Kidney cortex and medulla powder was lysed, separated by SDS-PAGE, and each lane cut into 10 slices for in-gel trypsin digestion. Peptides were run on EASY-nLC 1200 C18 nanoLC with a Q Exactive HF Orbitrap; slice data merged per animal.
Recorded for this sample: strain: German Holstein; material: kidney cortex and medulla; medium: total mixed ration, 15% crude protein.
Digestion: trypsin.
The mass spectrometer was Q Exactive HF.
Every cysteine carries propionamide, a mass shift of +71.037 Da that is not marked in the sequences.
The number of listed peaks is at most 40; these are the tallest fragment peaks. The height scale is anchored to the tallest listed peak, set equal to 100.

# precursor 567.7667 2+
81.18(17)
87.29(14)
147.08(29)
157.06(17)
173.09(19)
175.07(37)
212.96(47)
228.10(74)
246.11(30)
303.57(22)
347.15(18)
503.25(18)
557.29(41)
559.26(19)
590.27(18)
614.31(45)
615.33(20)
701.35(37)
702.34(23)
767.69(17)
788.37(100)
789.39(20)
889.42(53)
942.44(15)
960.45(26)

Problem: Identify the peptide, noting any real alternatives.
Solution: SSATSSGPPSEK [99%]

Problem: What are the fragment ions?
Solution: {"a2": 147.08, "b2-H2O": 157.06, "internal AT": 173.09, "b2": 175.07, "b3-H2O": 228.10, "b3": 246.11, "b4": 347.15, "y5": 557.29, "precursor-NH3 2+": 559.26, "y6": 614.31, "y7": 701.35, "y8": 788.37, "y9": 889.42, "y10-H2O": 942.44, "y10": 960.45}

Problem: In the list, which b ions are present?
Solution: b2, b3 and b4.